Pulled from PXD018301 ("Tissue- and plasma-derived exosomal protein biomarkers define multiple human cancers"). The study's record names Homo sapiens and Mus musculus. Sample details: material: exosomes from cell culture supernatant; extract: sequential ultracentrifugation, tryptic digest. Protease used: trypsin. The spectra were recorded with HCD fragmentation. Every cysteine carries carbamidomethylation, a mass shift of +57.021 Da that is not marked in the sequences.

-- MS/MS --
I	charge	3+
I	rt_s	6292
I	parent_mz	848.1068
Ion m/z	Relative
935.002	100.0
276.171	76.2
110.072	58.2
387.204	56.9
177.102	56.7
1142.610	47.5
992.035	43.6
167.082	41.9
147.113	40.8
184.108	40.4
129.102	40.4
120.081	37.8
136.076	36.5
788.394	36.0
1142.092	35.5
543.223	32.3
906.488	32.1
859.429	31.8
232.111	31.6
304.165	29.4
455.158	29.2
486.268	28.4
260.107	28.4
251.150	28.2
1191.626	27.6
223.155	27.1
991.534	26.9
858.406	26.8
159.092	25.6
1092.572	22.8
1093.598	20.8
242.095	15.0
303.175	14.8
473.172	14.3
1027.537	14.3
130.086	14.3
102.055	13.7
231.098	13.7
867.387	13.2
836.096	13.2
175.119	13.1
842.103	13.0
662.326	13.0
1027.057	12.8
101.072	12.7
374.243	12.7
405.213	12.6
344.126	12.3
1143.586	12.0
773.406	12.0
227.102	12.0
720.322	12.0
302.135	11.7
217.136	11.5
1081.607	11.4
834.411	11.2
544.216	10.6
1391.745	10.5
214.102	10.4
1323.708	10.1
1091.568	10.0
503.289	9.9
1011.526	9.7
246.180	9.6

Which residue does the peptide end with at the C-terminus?
Lysine, K.

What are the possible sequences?
1) QMTEAIGPSTIRDLAVAGPEMQVK (prob. 0.99)

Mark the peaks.
935.002 (y18²⁺), 1142.610 (y11), 992.035 (y19²⁺ M+1), 147.113 (y1), 129.102 (y1-H2O), 788.394 (y7), 1142.092 (y22²⁺), 543.223 (b5-H2O), 906.488 (y17²⁺), 859.429 (y8), 232.111 (a2), 486.268 (int TIRD), 260.107 (b2), 991.534 (y19²⁺), 242.095 (b2-H2O), 473.172 (b4-NH3), 130.086 (y1-NH3), 102.055 (imm(E)), 842.103 (precursor-H2O³⁺), 1027.057 (y20²⁺), 101.072 (a1), 374.243 (y3), 344.126 (b3-NH3), 302.135 (int TEA), 544.216 (b5-NH3), 1091.568 (y21²⁺), 1011.526 (y10-H2O), 246.180 (y2)